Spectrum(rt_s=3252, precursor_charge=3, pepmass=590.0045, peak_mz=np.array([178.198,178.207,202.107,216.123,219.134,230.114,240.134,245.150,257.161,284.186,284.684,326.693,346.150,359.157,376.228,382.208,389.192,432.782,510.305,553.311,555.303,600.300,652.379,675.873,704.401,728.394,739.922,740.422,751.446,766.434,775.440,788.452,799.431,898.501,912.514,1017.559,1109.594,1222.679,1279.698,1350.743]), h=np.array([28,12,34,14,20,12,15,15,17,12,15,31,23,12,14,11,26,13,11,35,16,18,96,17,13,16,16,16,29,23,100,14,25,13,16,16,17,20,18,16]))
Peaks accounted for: 219.134 y2 | 230.114 internal TQ | 257.161 internal QK | 326.693 b7^2+ | 359.157 internal TQE | 376.228 b8^2+ | 382.208 internal PANV | 553.311 b6 | 555.303 b11^2+ | 652.379 b7 | 675.873 b13^2+ | 739.922 b14^2+ | 740.422 b14^2+ isotope | 751.446 b8 | 766.434 b15-H2O^2+ | 775.440 b15^2+ | 788.452 y7 | 898.501 y8-H2O | 1017.559 y9 | 1109.594 b11 | 1222.679 b12 | 1350.743 b13
Suggested sequence: AAKPANVVTQEIQKAIS
ID confidence: confident
Not ruled out: none
Formula: C77H134N22O25
Calculated monoisotopic mass: 1766.9890 Da
Backbone bonds with an ion: 9 of 16
Protein match: adenylate kinase (LOC112288193, A9SB18)
Position in protein: 228-244
Organism: Physcomitrium patens
Residues the ladder does not order: A1-N6, T9-Q10, I16-S17

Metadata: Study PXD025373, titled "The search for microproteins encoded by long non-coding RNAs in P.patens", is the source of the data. The sample analysed here came from Physcomitrium patens. Recorded for this sample: material: gametophore; extract: endogenous peptides. The samples were not digested with a protease. The spectra come from Q Exactive HF, and fragmentation was by HCD.